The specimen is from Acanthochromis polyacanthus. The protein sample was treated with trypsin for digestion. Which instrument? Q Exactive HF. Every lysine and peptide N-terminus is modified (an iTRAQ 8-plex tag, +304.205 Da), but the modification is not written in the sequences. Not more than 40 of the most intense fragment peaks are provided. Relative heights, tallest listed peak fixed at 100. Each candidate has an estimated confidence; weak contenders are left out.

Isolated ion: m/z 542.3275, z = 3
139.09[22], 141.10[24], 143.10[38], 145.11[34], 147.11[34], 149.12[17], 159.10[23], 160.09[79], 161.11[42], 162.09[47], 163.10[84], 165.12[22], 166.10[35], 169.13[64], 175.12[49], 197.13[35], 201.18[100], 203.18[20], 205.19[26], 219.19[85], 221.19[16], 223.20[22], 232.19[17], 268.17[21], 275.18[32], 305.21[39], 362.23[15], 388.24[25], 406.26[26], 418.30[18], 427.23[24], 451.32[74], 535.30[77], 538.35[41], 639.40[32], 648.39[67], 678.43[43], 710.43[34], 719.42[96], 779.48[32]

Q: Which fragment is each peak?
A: y1+ +K at 451.32 | y2+ +S at 538.35 | y3+ +T at 639.40 | y4+ +A at 710.43 | b1+ +T at 406.26 | b2+ +E at 535.30 | b3+ +I at 648.39 | b4+ +A at 719.42 | int. APV at 268.17 | cleaved tag at 305.21

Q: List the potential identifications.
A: TEIAPVATSK
Reliability: 99%

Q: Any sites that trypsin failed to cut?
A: Zero missed sites.

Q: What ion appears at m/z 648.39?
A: The ion observed at m/z 648.39 is b3+. It represents the first 3 residues (TEI), charge 1+.